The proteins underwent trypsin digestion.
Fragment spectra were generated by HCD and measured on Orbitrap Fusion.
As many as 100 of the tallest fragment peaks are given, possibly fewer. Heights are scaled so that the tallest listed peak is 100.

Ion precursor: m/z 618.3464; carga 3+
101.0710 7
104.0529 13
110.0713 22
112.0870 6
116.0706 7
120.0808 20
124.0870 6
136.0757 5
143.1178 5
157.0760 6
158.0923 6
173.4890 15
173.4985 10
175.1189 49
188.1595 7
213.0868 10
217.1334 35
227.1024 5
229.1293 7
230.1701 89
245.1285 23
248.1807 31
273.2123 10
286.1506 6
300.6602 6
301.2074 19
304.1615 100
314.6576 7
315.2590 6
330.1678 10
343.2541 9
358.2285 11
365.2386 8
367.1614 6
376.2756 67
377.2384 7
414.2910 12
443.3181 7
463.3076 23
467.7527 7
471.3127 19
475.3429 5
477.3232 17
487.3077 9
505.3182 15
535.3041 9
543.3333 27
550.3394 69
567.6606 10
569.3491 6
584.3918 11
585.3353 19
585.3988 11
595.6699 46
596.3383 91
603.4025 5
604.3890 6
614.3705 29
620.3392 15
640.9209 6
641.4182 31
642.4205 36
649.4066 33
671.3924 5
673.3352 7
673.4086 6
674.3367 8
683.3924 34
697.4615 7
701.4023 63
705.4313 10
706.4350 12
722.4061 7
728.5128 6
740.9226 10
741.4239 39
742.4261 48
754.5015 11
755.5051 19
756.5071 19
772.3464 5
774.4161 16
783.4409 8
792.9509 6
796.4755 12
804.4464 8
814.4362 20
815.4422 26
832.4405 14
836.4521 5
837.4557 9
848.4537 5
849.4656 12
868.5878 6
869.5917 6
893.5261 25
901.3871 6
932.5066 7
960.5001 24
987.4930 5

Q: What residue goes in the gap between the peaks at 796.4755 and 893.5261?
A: Here the gap is 97.0506, a match for proline (P) with its residue mass of 97.0528.

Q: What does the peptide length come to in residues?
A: 13 amino acid residues.

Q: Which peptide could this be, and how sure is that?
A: (tmt)-ALEASMQPFVSSK(tmt)
Chance of being right: 99%

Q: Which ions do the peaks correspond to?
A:
101.0710  immonium Q
104.0529  immonium M
120.0808  immonium F
230.1701  cleaved tag
273.2123  a(1)
301.2074  b(1)
376.2756  y(1)
414.2910  b(2)
463.3076  y(2)
543.3333  b(3)
550.3394  y(3)
614.3705  b(4)
620.3392  y(9)^2
649.4066  y(4)
673.4086  a(5)
683.3924  b(5)-18
701.4023  b(5)
796.4755  y(5)
804.4464  a(6)
814.4362  b(6)-18
832.4405  b(6)
893.5261  y(6)
932.5066  a(7)
960.5001  b(7)

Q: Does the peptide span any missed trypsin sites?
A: Zero.

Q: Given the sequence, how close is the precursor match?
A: Taking 618.3463 as the calculated m/z, the error equals +0.2 ppm.

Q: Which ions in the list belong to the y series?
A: y1, y2, y3, y4, y5, y6 and y9.

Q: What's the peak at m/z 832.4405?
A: That's b(6) at m/z 832.4405, in other words the first 6 residues (ALEASM), charge 1+.